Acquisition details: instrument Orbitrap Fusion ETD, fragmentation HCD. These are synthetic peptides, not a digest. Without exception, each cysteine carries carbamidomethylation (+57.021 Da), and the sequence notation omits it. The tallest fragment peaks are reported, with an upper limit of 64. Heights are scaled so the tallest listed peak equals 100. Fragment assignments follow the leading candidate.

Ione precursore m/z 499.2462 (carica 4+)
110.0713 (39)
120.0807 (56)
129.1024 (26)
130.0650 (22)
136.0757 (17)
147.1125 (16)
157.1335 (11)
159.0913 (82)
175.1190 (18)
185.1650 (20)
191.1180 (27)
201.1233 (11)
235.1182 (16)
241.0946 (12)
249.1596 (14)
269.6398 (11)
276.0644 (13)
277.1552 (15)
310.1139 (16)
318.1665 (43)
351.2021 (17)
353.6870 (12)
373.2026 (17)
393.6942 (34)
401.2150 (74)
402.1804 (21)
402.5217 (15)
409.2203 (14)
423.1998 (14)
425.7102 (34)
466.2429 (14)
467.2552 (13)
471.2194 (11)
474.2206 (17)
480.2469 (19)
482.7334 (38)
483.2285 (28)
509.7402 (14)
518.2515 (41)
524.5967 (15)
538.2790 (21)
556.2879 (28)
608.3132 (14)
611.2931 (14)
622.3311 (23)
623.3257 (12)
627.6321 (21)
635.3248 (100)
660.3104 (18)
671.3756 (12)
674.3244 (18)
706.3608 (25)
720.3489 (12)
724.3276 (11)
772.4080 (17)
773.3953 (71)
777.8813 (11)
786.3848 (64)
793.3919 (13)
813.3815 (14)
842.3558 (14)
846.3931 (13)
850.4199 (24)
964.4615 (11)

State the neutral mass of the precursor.
That works out to 1992.956 Da: (m/z − 1.00728) × 4.

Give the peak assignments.
H immonium	110.0713
W immonium	159.0913
y1	175.1190
a2	201.1233
int(HP)	235.1182
y4 2+	269.6398
int(N(+0.98)GH)	310.1139
y5 2+	318.1665
int(PPGV)	351.2021
y6 2+	353.6870
y3	401.2150
b4	423.1998
y8 2+	425.7102
y9-NH3 2+	474.2206
b9 2+	480.2469
y9 2+	482.7334
y9 2+ 13C	483.2285
y10-NH3 2+	509.7402
y10 2+	518.2515
y15 3+	524.5967
y4	538.2790
int(PPGVWA)	608.3132
y11 2+	611.2931
y18 3+	627.6321
y5	635.3248
b7	674.3244
y6	706.3608
b15-NH3 2+	720.3489
b8	773.3953
y15-NH3 2+	777.8813
y15 2+	786.3848
y7	793.3919
y8	850.4199
y9	964.4615

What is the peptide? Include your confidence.
1) LN(+0.98)GHPPGVWANGSAPHPER, fairly confident, 95%